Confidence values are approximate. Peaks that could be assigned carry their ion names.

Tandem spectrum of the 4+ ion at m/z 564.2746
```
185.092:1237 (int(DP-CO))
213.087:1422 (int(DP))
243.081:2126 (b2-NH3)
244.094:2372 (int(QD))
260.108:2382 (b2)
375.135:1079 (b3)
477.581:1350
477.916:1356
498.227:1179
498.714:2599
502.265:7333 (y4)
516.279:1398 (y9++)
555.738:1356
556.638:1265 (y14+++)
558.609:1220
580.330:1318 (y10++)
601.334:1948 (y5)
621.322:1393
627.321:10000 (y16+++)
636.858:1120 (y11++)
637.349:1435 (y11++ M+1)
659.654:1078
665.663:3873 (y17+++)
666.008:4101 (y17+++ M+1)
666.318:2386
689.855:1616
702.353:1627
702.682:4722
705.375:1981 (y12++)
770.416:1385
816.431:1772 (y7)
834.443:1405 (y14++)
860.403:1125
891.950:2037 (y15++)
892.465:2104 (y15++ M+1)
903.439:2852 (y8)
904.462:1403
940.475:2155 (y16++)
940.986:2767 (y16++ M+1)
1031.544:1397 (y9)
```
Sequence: MQDPDEEHLKKSSQVPRTE - 99%
Mods: none; Mass error: -0.1 ppm; Share of listed intensity explained: 71%; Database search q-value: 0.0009; Protein: PDZ and LIM domain protein 7 (PDLIM7, Q9NR12); Location: 179-197; Protein's organism: Homo sapiens; Precursor neutral mass: 2253.069 Da; Order not shown by the fragments: M1-Q2, S13-Q14, P16-E19

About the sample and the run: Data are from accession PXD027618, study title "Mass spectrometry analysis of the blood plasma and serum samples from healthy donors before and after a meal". The sample derives from Homo sapiens. Sample conditions: material: blood serum; clinical group: healthy; extract: endogenous peptides (below 10 kDa ultrafiltrate, C18 desalted). No protease step here; the peptides were measured undigested. Mass spectrometer: Q Exactive HF.